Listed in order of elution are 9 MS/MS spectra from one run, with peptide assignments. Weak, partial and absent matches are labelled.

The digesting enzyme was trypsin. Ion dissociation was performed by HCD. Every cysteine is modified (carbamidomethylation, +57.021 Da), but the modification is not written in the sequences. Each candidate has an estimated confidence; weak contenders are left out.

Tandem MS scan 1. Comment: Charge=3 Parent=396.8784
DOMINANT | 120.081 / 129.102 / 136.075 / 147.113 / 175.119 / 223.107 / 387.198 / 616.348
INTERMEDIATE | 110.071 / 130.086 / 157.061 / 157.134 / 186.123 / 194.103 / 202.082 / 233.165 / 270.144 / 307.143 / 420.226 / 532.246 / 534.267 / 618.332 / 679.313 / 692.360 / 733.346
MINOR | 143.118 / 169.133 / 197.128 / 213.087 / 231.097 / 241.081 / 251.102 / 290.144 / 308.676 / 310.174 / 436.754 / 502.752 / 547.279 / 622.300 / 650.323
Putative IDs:
1) AIGTIDADKER: likely
Neutral mass: 1187.613 Da
Annotated peaks: y1 (175.119), a2 (157.134), y6 (733.346), y9++ (502.752), y4 (547.279)

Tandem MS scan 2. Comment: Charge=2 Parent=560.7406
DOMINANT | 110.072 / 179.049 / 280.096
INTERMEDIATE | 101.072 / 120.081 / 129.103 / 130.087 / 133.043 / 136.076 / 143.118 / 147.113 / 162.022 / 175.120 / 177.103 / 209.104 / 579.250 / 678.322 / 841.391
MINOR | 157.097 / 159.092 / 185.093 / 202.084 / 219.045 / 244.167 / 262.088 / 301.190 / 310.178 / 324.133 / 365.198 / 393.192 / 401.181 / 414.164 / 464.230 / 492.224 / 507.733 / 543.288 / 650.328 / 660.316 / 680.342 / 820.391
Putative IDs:
1) SPAHADVYTC: confident
Error: +1.0 ppm | Neutral mass: 1119.467 Da
Annotated peaks: y1 (179.049), y2 (280.096), imm. H (110.072), b7 (678.322), imm. Y (136.076), b6 (579.250), imm. C(cam) (133.043), b8 (841.391), AH internal (209.104), a7 (650.328), b5 (464.230), HAD internal (324.133), b4 (393.192), b2 (185.093), y2-H2O (262.088), b7-H2O (660.316), a4 (365.198), a2 (157.097), PAHAD internal (492.224)

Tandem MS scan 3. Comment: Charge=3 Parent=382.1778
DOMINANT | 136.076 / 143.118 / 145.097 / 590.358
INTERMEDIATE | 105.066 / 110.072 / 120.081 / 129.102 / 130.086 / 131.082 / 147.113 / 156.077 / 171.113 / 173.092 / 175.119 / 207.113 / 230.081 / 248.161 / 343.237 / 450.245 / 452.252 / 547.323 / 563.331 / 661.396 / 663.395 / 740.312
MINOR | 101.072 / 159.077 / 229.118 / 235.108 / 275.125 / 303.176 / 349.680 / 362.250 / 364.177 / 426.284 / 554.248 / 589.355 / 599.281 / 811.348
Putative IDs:
1) AVYAGENFHH: probable
Error: +1.6 ppm | Neutral mass: 1143.512 Da
Annotated peaks: imm. Y (136.076), a2 (143.118), imm. H (110.072), imm. F (120.081), y6 (740.312), y1 (156.077), b2 (171.113), y7 (811.348), y2-H2O (275.125), y4 (554.248)

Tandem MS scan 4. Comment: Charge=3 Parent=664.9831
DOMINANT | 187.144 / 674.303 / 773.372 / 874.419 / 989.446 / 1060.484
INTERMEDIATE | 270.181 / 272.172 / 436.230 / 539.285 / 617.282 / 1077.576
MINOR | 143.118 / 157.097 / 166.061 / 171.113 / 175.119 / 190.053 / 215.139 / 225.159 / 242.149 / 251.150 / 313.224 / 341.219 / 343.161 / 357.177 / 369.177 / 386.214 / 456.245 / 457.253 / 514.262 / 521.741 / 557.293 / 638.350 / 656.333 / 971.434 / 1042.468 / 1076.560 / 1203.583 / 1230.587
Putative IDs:
1) TIATSDNSPYCGIVHETK: possible
Neutral mass: 1991.927 Da
Annotated peaks: a2 (187.144), y10 (1203.583), b2 (215.139), b5-H2O (456.245), y4 (514.262)

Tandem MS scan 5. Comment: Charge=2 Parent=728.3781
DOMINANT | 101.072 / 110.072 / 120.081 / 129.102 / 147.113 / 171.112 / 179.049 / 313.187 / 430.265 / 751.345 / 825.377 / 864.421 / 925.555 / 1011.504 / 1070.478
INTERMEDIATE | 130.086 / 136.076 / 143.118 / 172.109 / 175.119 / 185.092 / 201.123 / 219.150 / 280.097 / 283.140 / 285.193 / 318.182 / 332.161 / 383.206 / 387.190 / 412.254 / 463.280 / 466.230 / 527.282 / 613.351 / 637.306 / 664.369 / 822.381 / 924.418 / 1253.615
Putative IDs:
1) DDN[Deamidated]GKPWVLPSVK: likely
Neutral mass: 1454.742 Da
Annotated peaks: y1-H2O (129.102), y8 (925.555), y4 (430.265), y1 (147.113), y1-NH3 (130.086), y4-H2O (412.254), PWV internal (383.206), y8++ (463.280), y11++ (613.351)

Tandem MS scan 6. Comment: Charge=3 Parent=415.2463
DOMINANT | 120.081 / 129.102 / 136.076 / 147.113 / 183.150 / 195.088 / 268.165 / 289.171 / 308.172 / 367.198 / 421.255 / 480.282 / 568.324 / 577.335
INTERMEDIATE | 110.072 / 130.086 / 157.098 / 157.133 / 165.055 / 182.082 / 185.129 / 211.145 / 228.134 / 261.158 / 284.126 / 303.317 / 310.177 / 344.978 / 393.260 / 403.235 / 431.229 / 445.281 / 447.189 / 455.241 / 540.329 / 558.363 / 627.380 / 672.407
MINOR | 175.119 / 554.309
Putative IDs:
1) HGIIFVPLGYK: confident
Error: +3.7 ppm | Neutral mass: 1242.717 Da
Annotated peaks: imm. F (120.081), y5 (577.335), y1-H2O (129.102), b5 (568.324), b4 (421.255), y3 (367.198), y1 (147.113), y4 (480.282), b3 (308.172), y5++ (289.171), b2 (195.088), imm. Y (136.076), PL-CO internal (183.150), PLG internal (268.165), a5 (540.329), imm. H (110.072), PL internal (211.145), y1-NH3 (130.086), IF internal (261.158), PLGY internal (431.229), y2 (310.177), a4 (393.260)

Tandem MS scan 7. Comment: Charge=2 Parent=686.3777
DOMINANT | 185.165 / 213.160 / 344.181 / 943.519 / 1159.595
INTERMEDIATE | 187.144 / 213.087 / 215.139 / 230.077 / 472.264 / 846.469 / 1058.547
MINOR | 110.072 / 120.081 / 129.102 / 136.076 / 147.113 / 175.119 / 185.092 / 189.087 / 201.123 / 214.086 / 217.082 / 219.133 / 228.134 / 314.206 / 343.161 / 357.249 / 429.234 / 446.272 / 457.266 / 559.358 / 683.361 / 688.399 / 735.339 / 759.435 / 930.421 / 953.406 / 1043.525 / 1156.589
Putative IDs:
1) IVTDPSAELASLR: confident
Error: +0.2 ppm | Neutral mass: 1370.741 Da
Annotated peaks: y9 (943.519), a2 (185.165), y11 (1159.595), b2 (213.160), y9++ (472.264), y10 (1058.547), DP internal (213.087), y8 (846.469), y7 (759.435), y5 (559.358), y1 (175.119), y6 (688.399), TD-CO internal (189.087), y4 (446.272), PS internal (185.092), b4 (429.234), VT internal (201.123), b3 (314.206), TD internal (217.082)

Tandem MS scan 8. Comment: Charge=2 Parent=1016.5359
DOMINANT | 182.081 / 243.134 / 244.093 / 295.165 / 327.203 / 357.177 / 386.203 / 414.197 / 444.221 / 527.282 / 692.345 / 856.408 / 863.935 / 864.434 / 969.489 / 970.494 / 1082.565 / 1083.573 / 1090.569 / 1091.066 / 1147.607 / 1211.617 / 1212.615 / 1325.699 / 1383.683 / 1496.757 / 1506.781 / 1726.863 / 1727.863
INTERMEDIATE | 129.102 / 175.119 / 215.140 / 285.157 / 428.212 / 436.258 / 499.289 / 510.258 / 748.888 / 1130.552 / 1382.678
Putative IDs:
1) AVNELPTKPSTDELLELY: probable
Error: +7.9 ppm | Neutral mass: 2031.057 Da
Annotated peaks: b4 (414.197), b5 (527.282), y1 (182.081), y2 (295.165), a4 (386.203), b3 (285.157), a5 (499.289), b13 (1382.678), b5-NH3 (510.258)

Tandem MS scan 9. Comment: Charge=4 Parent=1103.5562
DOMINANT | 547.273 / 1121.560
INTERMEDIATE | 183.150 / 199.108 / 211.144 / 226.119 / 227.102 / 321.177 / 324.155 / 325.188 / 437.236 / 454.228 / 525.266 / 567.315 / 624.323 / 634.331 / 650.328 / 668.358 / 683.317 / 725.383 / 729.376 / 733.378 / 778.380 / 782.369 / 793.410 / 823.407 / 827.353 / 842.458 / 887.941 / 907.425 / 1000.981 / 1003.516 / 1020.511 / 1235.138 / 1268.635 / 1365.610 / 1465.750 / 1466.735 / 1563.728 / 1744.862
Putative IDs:
1) EVAHNVQELTPQVEAVTPLINEPEPLPTPEAQIS[Phospho]IPESSK: probable
Error: +1.7 ppm | Neutral mass: 4410.196 Da
Annotated peaks: y5 (547.273), b10 (1121.560), PQ internal (226.119), b9 (1020.511), PQVE internal (454.228), y12-H3PO4++ (634.331), EP internal (227.102), y12++ (683.317), PLINE internal (567.315), y14++ (782.369), PQV internal (325.188), PL-CO internal (183.150), y14 (1563.728), PL internal (211.144), y7 (827.353), y14-H3PO4++ (733.378), y14-H3PO4 (1465.750), PQVEA internal (525.266), TP internal (199.108), b6 (650.328), y12 (1365.610), y3 (321.177), y7-H3PO4 (729.376), PEPL internal (437.236), b15++ (823.407), b8 (907.425), y8-H3PO4 (842.458), PEP internal (324.155), b7 (778.380), b16 (1744.862)